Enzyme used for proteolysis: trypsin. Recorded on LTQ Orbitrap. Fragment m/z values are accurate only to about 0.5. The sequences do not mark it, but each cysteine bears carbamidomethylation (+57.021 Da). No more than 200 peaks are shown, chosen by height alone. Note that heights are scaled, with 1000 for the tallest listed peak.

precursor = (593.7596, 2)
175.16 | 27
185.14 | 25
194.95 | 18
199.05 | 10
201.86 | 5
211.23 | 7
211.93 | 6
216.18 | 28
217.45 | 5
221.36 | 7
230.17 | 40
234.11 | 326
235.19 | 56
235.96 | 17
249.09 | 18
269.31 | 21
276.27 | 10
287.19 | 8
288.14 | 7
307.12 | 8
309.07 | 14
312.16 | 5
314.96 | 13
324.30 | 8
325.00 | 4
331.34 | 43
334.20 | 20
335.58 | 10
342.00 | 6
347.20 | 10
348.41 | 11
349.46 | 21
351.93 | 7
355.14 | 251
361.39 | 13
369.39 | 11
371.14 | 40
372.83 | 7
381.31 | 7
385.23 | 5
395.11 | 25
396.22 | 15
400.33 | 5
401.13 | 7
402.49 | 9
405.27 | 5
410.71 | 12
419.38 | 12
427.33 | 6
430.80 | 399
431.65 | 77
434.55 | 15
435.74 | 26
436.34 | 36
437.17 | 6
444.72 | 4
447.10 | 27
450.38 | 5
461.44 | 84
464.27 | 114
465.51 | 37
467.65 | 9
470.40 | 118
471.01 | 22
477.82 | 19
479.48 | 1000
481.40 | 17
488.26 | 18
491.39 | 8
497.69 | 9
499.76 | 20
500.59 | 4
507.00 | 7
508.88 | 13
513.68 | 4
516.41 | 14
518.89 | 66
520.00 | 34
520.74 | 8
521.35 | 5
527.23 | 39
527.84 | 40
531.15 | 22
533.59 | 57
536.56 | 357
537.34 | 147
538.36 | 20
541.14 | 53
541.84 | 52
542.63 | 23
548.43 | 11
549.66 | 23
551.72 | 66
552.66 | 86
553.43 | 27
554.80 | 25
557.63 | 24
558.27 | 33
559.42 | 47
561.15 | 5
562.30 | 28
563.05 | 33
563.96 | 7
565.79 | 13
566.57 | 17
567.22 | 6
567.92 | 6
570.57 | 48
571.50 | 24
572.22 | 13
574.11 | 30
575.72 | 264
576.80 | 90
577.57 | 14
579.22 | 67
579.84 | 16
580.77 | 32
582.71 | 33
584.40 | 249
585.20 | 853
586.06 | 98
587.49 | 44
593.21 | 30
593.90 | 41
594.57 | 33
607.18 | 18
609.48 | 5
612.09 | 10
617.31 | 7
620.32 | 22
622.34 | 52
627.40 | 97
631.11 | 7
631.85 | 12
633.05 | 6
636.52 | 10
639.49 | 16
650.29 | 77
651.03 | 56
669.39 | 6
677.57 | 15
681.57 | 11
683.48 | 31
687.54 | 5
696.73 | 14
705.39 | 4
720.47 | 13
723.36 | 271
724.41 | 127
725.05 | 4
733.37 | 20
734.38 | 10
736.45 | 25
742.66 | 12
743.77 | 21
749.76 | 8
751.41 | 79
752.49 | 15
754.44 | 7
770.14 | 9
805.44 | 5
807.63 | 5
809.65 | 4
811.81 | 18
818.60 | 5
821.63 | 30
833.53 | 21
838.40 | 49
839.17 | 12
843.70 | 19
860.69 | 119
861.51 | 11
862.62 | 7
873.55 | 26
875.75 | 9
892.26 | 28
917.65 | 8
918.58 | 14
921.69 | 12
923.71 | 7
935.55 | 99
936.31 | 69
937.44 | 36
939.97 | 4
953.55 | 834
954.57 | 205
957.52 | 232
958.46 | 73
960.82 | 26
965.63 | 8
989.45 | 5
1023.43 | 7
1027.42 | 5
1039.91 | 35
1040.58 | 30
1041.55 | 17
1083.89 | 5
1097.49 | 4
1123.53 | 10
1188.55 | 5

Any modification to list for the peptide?
No reportable modification.

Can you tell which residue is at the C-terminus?
Lysine, K.

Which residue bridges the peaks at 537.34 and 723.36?
Taking the difference yields 186.02, in agreement with tryptophan (W), residue mass 186.08.

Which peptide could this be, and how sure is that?
DNPHWTSDSK (near certain)

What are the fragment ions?
y2+ 234.11
y5+ 537.34
y6+ 723.36
y7++ 430.80
y8+ 957.52
y8++ 479.48
y9++ 536.56
b2+ 230.17
b4+ 464.27
b5+ 650.29
b6+ 751.41
b7+ 838.40
b8+ 953.55
b9+ 1040.58
y2-H2O+ 216.18
y8-H2O++ 470.40
b8-H2O+ 935.55
a5+ 622.34
prec-H2O++ 585.20
y5+ iso1 538.36
y6+ iso1 724.41
b6+ iso1 752.49
b8+ iso1 954.57
y8+ iso1 958.46
b9+ iso1 1041.55

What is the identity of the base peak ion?
The signal at m/z 479.48 is annotated y8++: the last 8 residues (PHWTSDSK), charge 2+.

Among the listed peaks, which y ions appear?
y2, y5, y6, y7, y8 and y9.

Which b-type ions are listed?
b2, b4, b5, b6, b7, b8 and b9.

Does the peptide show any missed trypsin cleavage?
Missed sites: 0.